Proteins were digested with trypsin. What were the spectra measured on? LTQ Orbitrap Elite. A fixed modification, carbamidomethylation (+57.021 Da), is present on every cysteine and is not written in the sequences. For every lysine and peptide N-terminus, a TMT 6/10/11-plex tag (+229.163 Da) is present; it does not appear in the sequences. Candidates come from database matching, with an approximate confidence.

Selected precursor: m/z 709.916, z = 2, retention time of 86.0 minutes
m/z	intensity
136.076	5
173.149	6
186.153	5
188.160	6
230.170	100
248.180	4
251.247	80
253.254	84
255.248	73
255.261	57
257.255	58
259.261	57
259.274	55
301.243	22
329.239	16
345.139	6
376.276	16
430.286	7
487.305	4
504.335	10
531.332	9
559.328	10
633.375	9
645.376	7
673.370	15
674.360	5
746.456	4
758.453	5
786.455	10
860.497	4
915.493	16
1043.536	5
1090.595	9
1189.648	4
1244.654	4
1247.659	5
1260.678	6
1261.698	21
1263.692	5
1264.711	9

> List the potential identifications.
VTENLEQK
P(correct): 99%
Could also be: nothing close

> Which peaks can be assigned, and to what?
230.170  tag ion
301.243  a1
329.239  b1
376.276  y1
915.493  b6
673.370  b4
786.455  b5
504.335  y2
559.328  b3
633.375  y3
1090.595  y7
531.332  a3
645.376  a4
430.286  b2
860.497  y5
487.305  y2-NH3
746.456  y4

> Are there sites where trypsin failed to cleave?
It has none.

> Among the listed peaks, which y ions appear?
y1, y2, y3, y4, y5 and y7.

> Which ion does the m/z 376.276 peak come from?
The signal at m/z 376.276 corresponds to y1, namely the last residue (K), charge 1+.